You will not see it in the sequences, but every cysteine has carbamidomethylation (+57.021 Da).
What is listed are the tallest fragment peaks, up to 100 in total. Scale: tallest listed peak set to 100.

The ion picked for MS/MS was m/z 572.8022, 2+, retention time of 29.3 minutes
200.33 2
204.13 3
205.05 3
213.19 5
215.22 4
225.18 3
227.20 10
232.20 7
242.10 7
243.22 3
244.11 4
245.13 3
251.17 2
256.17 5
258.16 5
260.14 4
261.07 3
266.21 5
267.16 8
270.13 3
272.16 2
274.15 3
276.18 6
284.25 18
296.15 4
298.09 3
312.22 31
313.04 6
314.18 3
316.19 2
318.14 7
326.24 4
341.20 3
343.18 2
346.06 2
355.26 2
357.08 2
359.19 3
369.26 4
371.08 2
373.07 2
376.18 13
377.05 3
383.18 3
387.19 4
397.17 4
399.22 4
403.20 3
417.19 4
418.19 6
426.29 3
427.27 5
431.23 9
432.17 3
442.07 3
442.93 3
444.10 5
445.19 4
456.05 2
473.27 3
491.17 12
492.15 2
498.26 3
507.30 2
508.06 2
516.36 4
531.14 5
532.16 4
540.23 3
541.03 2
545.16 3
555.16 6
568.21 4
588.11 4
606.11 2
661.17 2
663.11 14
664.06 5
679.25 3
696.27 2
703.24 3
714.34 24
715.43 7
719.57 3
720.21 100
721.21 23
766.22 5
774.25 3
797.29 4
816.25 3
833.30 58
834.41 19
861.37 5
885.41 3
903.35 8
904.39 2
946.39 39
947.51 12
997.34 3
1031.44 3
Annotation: 244.11 (y2-H2O), 284.25 (a3), 312.22 (b3), 376.18 (y3), 377.05 (y3+i), 491.17 (y4), 492.15 (y4+i), 606.11 (y5), 663.11 (y6), 664.06 (y6+i), 703.24 (y7-NH3), 720.21 (y7), 721.21 (y7+i), 816.25 (y8-NH3), 833.30 (y8), 834.41 (y8+i), 946.39 (y9), 947.51 (y9+i)
Leading candidate: VVILGGDDNSR (99%)
Modifications: none | Elemental formula: C47H81N15O18 | Bonds covered: 7 of 10 | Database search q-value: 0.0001 | Species: Bacillus subtilis

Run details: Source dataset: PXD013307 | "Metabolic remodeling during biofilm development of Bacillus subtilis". Sample source (organism): Bacillus subtilis subsp. subtilis NCIB 3610 = ATCC 6051 = DSM 10. Proteins were subjected to digestion with trypsin. The spectra were recorded with HCD fragmentation. The fragment scans are low resolution (about ±0.5 m/z).